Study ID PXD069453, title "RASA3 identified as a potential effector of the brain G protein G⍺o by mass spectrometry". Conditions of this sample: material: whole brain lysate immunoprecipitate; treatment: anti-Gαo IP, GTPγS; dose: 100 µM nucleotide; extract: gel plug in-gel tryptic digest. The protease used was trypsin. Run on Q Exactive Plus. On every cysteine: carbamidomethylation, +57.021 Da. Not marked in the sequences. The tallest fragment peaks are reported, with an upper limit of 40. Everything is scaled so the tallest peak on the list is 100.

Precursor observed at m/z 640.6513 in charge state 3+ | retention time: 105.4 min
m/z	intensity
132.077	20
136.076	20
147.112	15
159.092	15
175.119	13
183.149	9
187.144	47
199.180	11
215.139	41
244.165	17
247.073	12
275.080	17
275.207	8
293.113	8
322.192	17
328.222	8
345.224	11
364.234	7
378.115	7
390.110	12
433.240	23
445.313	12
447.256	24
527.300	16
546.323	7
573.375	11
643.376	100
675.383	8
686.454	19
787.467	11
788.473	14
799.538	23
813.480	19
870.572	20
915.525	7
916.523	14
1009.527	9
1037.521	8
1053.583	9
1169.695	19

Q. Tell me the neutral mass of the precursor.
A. Mass (neutral) 1918.932 Da, computed as (m/z − 1.00728) × 3.

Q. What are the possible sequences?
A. NCDMMVGNQALIQGLKK
Estimated confidence: 0.90

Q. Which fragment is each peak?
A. y1 = 147.112 | y2 = 275.207 | y4 = 445.313 | y5 = 573.375 | y6 = 686.454 | y7 = 799.538 | y8 = 870.572 | y11 = 1169.695 | b2 = 275.080 | b3 = 390.110 | internal-DMM = 378.115

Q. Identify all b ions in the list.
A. b2 and b3.